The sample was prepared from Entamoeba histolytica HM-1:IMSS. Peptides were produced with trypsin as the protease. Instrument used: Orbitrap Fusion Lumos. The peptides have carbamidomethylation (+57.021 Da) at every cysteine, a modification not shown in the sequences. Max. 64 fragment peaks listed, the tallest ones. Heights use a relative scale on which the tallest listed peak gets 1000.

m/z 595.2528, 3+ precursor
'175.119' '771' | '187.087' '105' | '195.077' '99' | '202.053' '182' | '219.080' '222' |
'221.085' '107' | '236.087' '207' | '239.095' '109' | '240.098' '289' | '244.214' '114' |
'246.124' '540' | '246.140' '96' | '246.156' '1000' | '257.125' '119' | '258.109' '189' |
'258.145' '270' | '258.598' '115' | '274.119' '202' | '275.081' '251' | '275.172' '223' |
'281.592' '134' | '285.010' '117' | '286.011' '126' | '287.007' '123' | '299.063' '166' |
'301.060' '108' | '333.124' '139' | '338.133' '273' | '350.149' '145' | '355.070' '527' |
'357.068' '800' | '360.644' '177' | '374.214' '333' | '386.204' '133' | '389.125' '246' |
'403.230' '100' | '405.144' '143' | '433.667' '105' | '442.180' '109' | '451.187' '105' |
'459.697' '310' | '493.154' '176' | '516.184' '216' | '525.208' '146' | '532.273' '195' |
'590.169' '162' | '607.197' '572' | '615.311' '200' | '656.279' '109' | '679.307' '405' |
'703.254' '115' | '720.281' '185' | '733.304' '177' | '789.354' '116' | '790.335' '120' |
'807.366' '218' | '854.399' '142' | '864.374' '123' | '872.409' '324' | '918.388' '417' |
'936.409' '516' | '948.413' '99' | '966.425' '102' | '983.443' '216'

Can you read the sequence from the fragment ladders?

The precursor at m/z 595.2528 with charge 3+ has a neutral mass of 1782.737 Da.

In the y series, reading runs from the C-terminus and begins at water plus a proton (19.018):
y2 275.172: +256.154 = a gap that may be K + Q (this step gives no order)
y3 403.230: +128.058 = Q
y4 532.273: +129.043 = E
y5 679.307: +147.034 = M(+15.99)
y6 807.366: +128.059 = Q
y7 936.409: +129.043 = E
How far from the last y ion to MH+? 847.33 = residues not identified by this step

b series from the N-terminal end, starting value H+ (1.007):
b2 219.080: +218.073 = a gap that may be A + M(+15.99), or M + S (this step gives no order)
b3 333.124: +114.044 = N
b4 493.154: +160.030 = C(+57.02)
b5 607.197: +114.043 = N
b6 720.281: +113.084 = L/I

From b 720.281, y 936.409 and the neutral mass: 128.06 = Q

From these steps alone: (218.073 Da)NCNLQEQM(+15.99)EQ(256.154 Da). Mass does not tell L from I, so L stands for either.

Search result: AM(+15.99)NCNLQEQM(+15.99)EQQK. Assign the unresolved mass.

AM(+15.99) weighs 218.073, for the gap of 218.073.
QK weighs 256.154, for the gap of 256.154.
Whole peptide: calculated 1782.734 Da, measured 1782.737.

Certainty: 0.99
Interpreted peaks:
mz,ion
219.080,b2
258.145,y2-NH3
275.172,y2
333.124,b3
386.204,y3-NH3
389.125,int. NCN
403.230,y3
405.144,int. EQM(+15.99)
493.154,b4
532.273,y4
590.169,b5-NH3
607.197,b5
615.311,y5-CH4SO
656.279,b6-CH4SO
679.307,y5
703.254,b6-NH3
720.281,b6
789.354,y6-H2O
790.335,y6-NH3
807.366,y6
872.409,y7-CH4SO
936.409,y7